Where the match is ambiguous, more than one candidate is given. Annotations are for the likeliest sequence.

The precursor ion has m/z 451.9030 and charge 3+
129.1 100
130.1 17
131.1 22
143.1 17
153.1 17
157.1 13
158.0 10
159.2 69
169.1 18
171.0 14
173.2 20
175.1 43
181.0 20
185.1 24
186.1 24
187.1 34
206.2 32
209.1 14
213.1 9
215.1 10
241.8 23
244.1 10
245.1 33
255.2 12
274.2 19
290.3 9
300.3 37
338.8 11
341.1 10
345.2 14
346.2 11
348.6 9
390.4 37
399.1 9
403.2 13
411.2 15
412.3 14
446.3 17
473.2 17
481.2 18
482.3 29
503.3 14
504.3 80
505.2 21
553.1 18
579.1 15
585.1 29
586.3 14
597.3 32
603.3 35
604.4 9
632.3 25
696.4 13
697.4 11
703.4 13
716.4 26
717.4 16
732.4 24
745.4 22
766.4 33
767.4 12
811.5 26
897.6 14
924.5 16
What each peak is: 175.1 is y1 | 274.2 is y2 | 411.2 is y3 | 206.2 is y3 2+ | 482.3 is y4 | 241.8 is y4 2+ | 597.3 is y5 | 696.4 is y6 | 348.6 is y6 2+ | 811.5 is y7 | 924.5 is y8 | 585.1 is y10 2+ | 390.4 is y10 3+ | 186.1 is b2 | 169.1 is b2-NH3 | 255.2 is a3
Assignment: GKPM(+15.99)IDVDAHVR [99%]
Modifications: oxidation on M4 | Calculated monoisotopic mass: 1352.6871 Da | Precursor mass error: +0.1 ppm | Matched intensity: 27% | Order not shown by the fragments: G1-K2, P3-M4

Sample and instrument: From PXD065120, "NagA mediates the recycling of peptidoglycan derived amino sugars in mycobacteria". The material is from Mycolicibacterium smegmatis. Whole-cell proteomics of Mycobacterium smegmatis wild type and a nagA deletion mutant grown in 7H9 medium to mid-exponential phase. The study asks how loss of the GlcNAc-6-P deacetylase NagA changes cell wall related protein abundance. Digestion enzyme: trypsin. MS/MS acquired on Orbitrap Fusion. Fragment masses are of low resolution, good to about 0.5 m/z.